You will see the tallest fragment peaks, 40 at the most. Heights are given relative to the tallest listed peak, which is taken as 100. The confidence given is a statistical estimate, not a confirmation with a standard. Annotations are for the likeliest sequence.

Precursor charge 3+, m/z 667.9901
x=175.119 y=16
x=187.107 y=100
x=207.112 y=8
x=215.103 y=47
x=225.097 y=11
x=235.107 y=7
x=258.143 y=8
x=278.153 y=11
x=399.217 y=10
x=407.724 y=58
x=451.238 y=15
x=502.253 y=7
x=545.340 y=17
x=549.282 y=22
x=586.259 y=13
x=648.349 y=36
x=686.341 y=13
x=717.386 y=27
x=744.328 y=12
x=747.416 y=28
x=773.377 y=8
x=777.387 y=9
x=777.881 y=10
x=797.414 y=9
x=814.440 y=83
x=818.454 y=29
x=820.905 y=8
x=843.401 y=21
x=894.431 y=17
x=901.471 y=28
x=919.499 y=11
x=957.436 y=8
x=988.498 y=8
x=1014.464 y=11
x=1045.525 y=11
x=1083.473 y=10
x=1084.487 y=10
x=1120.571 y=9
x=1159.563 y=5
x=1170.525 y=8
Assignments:
a2	187.107
int FS-28	207.112
b2	215.103
int SH	225.097
int FS	235.107
y2-18	258.143
y7^2	407.724
y8^2	451.238
y4	545.340
b5	586.259
y6	717.386
b7	744.328
y15^2	777.387
y7-17	797.414
y7	814.440
y16^2	820.905
b8	843.401
y17^2	894.431
y8	901.471
b9	957.436
y9	988.498
b10	1014.464
y10	1045.525
b11-18	1083.473
y11	1159.563
b12-18	1170.525
Top candidate: DVFSHTGVNGSSPGDRIEK (99%)
PTMs: none
Chemical formula: C84H132N26O31
Calculated monoisotopic mass: 2000.9552 Da
Mass error: -3.3 ppm
Share of listed intensity explained: 72%
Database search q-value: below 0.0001
Order taken from the database: D1-V2, T6-G7, G14-D15, R16-K19

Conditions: Species in the dataset: Alteromonas macleodii and Ruegeria pomeroyi DSS-3. Sample details: strain: DSS-3; material: cells; medium: acetate. The proteins had been digested by trypsin. These spectra were measured on Orbitrap Fusion.